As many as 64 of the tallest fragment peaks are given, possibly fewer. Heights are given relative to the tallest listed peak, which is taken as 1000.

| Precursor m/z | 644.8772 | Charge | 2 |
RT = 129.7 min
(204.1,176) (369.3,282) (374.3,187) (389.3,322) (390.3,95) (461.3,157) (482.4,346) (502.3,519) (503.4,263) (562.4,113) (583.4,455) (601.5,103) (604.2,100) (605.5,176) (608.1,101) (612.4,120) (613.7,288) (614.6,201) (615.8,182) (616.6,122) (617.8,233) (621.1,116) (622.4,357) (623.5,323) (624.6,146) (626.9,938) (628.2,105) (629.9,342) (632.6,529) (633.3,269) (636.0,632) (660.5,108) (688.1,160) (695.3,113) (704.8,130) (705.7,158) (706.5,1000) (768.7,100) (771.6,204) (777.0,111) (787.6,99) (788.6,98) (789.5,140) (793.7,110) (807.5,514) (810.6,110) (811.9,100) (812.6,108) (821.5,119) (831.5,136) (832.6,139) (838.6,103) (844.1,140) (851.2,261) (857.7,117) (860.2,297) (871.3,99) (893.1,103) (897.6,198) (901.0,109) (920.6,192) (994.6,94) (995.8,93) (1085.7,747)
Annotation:
* 204.1 = y2 +GK
* 374.3 = y4 +GI
* 461.3 = y5 +S
* 562.4 = y6 +T
* 706.5 = y8 +GS
* 807.5 = y9 +T
* 920.6 = y10 +I
* 369.3 = b3 +[+43.0058]-LVL
* 482.4 = b4 +I
* 583.4 = b5 +T
* 1085.7 = b11
* 789.5 = y9-H2O
* 622.4 = b6-H2O
* 810.6 = b8-H2O
* 897.6 = b9-H2O
* 636.0 = precursor-H2O++
Candidate: [+43.0058]-LVLITGSTSGIGK
ID confidence: probable
Modified residues: carbamylation on the N-terminus
Mass error: +0.0 ppm
Intensity explained: 38%
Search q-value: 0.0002
Source protein: Uncharacterized oxidoreductase YvrD (yvrD, O34782)
Observed mass: 1287.740 Da
Order not fixed by the main ion series: L1-L3, G6-S7, G10-I11, G12-K13

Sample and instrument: The material is from Bacillus subtilis subsp. subtilis str. 168. The proteins underwent trypsin digestion. Note that fragmentation was by CID. The fragment scans are low resolution (about ±0.5 m/z).